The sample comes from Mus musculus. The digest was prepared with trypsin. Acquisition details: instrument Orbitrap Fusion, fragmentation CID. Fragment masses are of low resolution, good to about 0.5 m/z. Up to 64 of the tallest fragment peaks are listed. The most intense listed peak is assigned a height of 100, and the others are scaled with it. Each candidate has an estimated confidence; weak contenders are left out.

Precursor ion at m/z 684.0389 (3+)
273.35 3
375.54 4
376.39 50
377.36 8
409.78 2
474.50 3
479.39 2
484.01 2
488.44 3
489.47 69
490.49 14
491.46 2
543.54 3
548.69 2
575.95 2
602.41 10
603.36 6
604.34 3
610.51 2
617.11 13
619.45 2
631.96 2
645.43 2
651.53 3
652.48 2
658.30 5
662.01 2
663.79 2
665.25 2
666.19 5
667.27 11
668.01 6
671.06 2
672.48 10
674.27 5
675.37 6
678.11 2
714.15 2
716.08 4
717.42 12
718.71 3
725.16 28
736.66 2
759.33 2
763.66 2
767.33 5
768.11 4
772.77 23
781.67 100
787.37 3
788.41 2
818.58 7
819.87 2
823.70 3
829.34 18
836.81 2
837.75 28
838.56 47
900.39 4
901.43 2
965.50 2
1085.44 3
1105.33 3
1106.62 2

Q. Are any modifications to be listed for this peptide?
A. Yes: a TMT 6/10/11-plex tag on K16.

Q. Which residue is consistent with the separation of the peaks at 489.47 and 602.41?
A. Delta = 112.94; match: leucine or isoleucine (L/I) (residue mass 113.08).

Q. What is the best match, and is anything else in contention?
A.
1) RVDTEADLGQFTDIIK[TMT6plex]	secure, 99%

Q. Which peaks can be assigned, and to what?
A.
376.39 → y1
377.36 → y1 M+1
489.47 → y2
490.49 → y2 M+1
543.54 → b10²⁺
575.95 → y8²⁺
602.41 → y3
617.11 → b11²⁺
667.27 → b12²⁺
672.48 → b6
717.42 → y4
725.16 → b13²⁺
781.67 → b14²⁺
787.37 → b7
818.58 → y5
829.34 → b15-H2O²⁺ or b15-NH3²⁺
837.75 → b15²⁺
900.39 → b8
901.43 → b8 M+1

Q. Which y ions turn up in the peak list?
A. y1, y2, y3, y4, y5 and y8.

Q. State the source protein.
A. Monocyte differentiation antigen CD14 (Cd14, P10810), residues 68 to 83.

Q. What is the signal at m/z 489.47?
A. The ion y2 accounts for m/z 489.47: the last 2 residues (IK), charge 1+.

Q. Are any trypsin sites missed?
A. 1, after R1.